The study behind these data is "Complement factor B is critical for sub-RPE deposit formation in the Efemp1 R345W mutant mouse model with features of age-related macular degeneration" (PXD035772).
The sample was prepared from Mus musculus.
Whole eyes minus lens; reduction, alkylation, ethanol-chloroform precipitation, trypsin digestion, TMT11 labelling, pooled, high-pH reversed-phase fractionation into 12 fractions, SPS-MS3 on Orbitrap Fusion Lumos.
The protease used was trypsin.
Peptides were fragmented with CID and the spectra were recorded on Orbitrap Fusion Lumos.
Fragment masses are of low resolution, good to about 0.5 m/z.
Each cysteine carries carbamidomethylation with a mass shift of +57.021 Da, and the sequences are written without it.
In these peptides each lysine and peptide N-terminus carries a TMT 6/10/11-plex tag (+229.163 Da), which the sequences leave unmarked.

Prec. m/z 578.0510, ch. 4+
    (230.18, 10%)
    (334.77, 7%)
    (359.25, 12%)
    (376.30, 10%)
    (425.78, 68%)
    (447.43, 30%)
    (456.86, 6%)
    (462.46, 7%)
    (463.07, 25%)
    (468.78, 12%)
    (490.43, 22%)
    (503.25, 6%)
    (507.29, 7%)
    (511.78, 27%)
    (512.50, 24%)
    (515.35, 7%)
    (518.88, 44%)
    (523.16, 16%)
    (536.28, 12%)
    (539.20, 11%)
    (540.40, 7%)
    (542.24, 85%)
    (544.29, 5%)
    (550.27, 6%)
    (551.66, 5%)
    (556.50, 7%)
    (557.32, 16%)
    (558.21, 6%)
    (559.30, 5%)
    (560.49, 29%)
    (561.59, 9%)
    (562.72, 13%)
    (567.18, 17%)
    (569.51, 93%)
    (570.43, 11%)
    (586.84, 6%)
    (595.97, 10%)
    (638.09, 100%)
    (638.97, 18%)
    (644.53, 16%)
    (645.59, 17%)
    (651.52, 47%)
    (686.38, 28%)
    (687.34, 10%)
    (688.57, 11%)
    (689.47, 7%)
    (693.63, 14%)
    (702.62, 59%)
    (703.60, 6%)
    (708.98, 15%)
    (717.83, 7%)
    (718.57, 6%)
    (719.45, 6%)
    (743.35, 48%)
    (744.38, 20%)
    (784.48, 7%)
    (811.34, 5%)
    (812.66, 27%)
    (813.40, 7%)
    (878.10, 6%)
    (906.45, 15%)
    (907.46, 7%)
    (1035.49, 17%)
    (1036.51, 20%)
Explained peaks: 359.25 -> b1+ | 376.30 -> y1+ | 425.78 -> y8+++ | 447.43 -> y5++ | 468.78 -> y9+++ | 511.78 -> y6++ | 515.35 -> y2-NH3+ | 523.16 -> y10+++ | 542.24 -> y11+++ | 557.32 -> b3+ | 558.21 -> b3+ isotope | 560.49 -> y7-H2O++ | 569.51 -> y7++ | 586.84 -> b8++ | 638.09 -> y8++ | 644.53 -> b9++ | 645.59 -> y3+ or b14+++ | 686.38 -> b4+ | 687.34 -> b4+ isotope | 702.62 -> y9++ | 708.98 -> b10++ | 743.35 -> b5+ | 744.38 -> b5+ isotope | 812.66 -> y11++ | 906.45 -> b6+ | 907.46 -> b6+ isotope | 1035.49 -> b7+
First choice: EPTEGYEHDETFLRK
Match probability: 0.99
Not ruled out: -
Mass error: +0.3 ppm
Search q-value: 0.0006
Neutral mass: 2308.175 Da